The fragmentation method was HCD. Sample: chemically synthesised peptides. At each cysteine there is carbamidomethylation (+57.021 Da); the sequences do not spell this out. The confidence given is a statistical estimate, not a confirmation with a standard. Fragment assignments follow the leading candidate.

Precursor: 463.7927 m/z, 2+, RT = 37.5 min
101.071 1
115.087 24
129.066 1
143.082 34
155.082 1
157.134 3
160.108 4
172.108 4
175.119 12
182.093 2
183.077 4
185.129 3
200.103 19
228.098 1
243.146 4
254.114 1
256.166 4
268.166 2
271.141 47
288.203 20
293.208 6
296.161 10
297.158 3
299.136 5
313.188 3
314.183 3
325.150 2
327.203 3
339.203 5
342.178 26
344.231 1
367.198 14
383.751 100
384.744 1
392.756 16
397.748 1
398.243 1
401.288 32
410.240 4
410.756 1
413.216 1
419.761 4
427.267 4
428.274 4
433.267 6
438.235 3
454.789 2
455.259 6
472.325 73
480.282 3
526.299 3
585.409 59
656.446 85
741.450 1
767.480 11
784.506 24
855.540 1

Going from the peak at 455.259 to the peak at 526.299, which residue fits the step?
Difference 71.040, in line with alanine (A) (residue mass 71.037).

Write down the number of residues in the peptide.
It has 9 residues.

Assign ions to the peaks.
175.119 is y1, 288.203 is y2, 401.288 is y3, 472.325 is y4, 585.409 is y5, 293.208 is y5++, 656.446 is y6, 784.506 is y7, 392.756 is y7++, 855.540 is y8, 428.274 is y8++, 143.082 is b2, 271.141 is b3, 342.178 is b4, 455.259 is b5, 526.299 is b6, 767.480 is y7-NH3, 419.761 is y8-NH3++, 254.114 is b3-NH3, 325.150 is b4-NH3, 438.235 is b5-NH3, 115.087 is a2, 243.146 is a3, 314.183 is a4, 427.267 is a5, 454.789 is prec-H2O++, 157.134 is internal AL-CO, 172.108 is internal AQ-CO, 185.129 is internal AL, 200.103 is internal AQ, 256.166 is internal ALA, 313.188 is internal QAL, 101.071 is imm Q

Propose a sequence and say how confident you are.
{"AAQALALLR": 0.99}

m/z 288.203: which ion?
The peak at m/z 288.203 is assigned to y2, which represents the last 2 residues (LR), charge 1+.

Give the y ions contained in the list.
y1, y2, y3, y4, y5, y6, y7 and y8.

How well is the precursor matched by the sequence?
Compared with the calculated m/z (463.7927), the error amounts to -0.1 ppm.